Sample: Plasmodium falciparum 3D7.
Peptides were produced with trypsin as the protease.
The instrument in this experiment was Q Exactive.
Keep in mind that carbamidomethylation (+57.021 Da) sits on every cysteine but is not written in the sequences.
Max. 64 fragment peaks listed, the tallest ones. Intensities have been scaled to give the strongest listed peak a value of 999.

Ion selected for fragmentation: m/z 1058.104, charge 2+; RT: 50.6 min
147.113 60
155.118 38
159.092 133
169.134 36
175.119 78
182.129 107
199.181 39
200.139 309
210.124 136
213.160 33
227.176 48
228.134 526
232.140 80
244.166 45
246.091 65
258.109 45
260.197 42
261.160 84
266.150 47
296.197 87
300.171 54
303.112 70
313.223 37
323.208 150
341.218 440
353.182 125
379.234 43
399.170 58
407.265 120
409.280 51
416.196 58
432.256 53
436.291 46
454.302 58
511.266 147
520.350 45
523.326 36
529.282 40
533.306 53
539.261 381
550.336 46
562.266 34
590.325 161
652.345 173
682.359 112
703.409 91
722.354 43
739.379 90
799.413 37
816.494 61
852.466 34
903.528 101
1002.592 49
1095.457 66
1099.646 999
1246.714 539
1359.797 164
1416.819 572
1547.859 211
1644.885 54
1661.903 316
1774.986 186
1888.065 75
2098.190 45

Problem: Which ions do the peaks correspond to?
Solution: 1099.646: y11, 1416.819: y14, 1246.714: y12, 228.134: b2, 341.218: b3, 1661.903: y16, 200.139: a2, 1547.859: y15, 1774.986: y17, 1359.797: y13, 590.325: y6, 323.208: b3-H2O, 210.124: b2-H2O, 682.359: b6-NH3, 903.528: y9, 703.409: y7, 739.379: b7-NH3, 261.160: int. LF, 232.140: y2, 175.119: y1, 1888.065: y18, 303.112: int. NMG, 246.091: int. NM, 816.494: y8, 416.196: int. LNMG, 454.302: b4, 1644.885: y16-NH3, 432.256: y4, 533.306: y5, 1002.592: y10, 227.176: int. IL, 436.291: b4-H2O, 199.181: int. IL-CO, 313.223: a3, 852.466: b8-NH3, 213.160: int. VI

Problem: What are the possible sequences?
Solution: QVILNMGLFPVSLLGTTVGR
Est. probability: 0.99

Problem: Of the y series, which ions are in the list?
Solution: y1, y2, y4, y5, y6, y7, y8, y9, y10, y11, y12, y13, y14, y15, y16, y17 and y18.

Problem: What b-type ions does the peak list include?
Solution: b2, b3 and b4.

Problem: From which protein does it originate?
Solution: Inner membrane complex protein (PF3D7_0522600, Q8I3N7), residues 391 to 410.